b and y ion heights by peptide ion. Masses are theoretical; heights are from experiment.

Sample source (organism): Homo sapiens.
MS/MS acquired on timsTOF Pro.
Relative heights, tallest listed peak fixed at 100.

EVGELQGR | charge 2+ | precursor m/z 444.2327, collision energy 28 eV
659.347  100 "y6"; 473.283  76 "y4"; 360.199  56 "y3"
602.326  42 "y5"; 286.140  34 "b3"; 232.140  28 "y2"
229.118  19 "b2"; 758.416  9 "y7"

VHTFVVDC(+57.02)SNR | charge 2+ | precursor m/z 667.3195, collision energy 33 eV
376.194  100 "y3"; 485.251  99 "b4"; 536.225  86 "y4"
237.135  70 "b2"; 750.320  69 "y6"; 1097.504  62 "y9"
584.319  61 "b5"; 996.457  61 "y8"; 849.388  51 "y7"
651.252  30 "y5"

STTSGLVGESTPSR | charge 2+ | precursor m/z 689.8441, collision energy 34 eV
359.204  100 "y3"; 676.326  96 "y6"; 460.251  86 "y4"
1002.521  84 "y10"; 1089.553  83 "y11"; 832.416  82 "y8"
832.405  82 "b9"; 733.348  75 "y7"; 434.188  60 "b5"
547.283  50 "y5"; 945.500  50 "y9"; 547.272  48 "b6"
646.341  44 "b7"; 1190.601  41 "y12"

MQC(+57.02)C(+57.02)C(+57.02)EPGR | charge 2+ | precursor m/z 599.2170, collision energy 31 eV
618.266  100 "y5"; 329.193  93 "y3"; 458.236  59 "y4"
778.297  53 "y6"; 938.328  52 "y7"; 1066.386  52 "y8"

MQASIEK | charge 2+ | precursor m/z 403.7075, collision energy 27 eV
547.309  100 "y5"; 389.239  53 "y3"; 675.367  52 "y6"
276.155  42 "y2"; 260.106  35 "b2"; 476.271  35 "y4"
418.175  23 "b4"

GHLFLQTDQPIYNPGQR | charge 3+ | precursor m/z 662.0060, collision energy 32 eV
348.695  100 "b6++"; 472.751  70 "y8++"; 764.383  68 "b13++"
308.172  67 "b3"; 571.295  56 "y5"; 734.358  55 "y6"
797.430  53 "b7"; 912.457  52 "b8"; 457.252  46 "y4"
1040.516  46 "b9"; 696.383  39 "b6"; 455.240  35 "b4"
847.442  35 "y7"; 944.495  30 "y8"; 568.324  20 "b5"

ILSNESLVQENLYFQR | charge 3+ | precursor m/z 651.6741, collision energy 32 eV
613.309  100 "y4"; 757.409  98 "b7"; 450.246  61 "y3"
303.178  52 "y2"; 840.436  52 "y6"; 644.325  40 "b6"
485.243  40 "y7++"; 1196.606  39 "y9"; 856.477  37 "b8"
969.479  35 "y7"; 726.393  34 "y5"; 428.250  25 "b4"
557.293  25 "b5"; 1113.579  11 "b10"; 984.536  8 "b9"
1097.537  4 "y8"

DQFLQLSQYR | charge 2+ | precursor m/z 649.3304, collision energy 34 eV
391.161  100 "b3"; 666.357  48 "y5"; 907.500  47 "y7"
553.273  46 "y4"; 244.093  35 "b2"; 1054.568  31 "y8"
632.304  26 "b5"; 466.241  23 "y3"; 504.245  20 "b4"
794.416  3 "y6"

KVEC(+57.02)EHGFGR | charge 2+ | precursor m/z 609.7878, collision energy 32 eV
646.286  100 "b5"; 1090.474  85 "y9"; 379.209  57 "y3"
783.345  53 "b6"; 573.289  47 "y5"; 991.405  45 "y8"
702.332  36 "y6"; 862.362  34 "y7"

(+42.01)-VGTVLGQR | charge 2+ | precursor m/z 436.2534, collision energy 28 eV
473.283  100 "y4"; 572.352  49 "y5"; 300.155  31 "b3"
303.178  29 "y2"; 360.199  20 "y3"; 399.224  14 "b4"

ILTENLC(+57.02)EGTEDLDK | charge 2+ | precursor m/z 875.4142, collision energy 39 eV
328.223  100 "b3"; 1422.605  56 "y12"; 457.266  46 "b4"
684.393  44 "b6"; 619.293  43 "y5"; 375.224  42 "y3"
777.362  41 "y7"; 1293.563  39 "y11"; 1523.653  30 "y13"
906.405  27 "y8"; 720.341  22 "y6"; 1131.535  20 "b10"
1066.436  18 "y9"; 571.309  15 "b5"; 1030.487  14 "b9"

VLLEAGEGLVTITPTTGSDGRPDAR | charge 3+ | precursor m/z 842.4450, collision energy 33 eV
878.963  100 "y17++"; 1157.088  96 "y23++"; 722.363  75 "y14++"
1000.506  65 "y20++"; 822.421  62 "y16++"; 981.562  57 "b10"
455.286  53 "b4"; 712.388  53 "b7"; 971.995  50 "y19++"
615.297  47 "y12++"; 930.439  45 "y9"; 566.771  44 "y11++"
1082.609  44 "b11"; 772.887  41 "y15++"; 1100.546  40 "y22++"
1036.024  37 "y21++"; 326.244  36 "b3"; 1296.741  36 "b13"
907.474  35 "y18++"; 671.358  31 "y6"; 583.345  26 "b6"
526.324  25 "b5"; 1229.587  22 "y12"; 882.493  20 "b9"
665.821  19 "y13++"; 769.409  16 "b8"; 1195.693  5 "b12"

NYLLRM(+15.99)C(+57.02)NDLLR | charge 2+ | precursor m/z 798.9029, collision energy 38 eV
391.198  100 "b3"; 790.388  91 "y6"; 278.114  80 "b2"
1093.524  78 "y8"; 807.418  65 "b6"; 1206.608  53 "y9"
504.282  45 "b4"; 1319.692  32 "y10"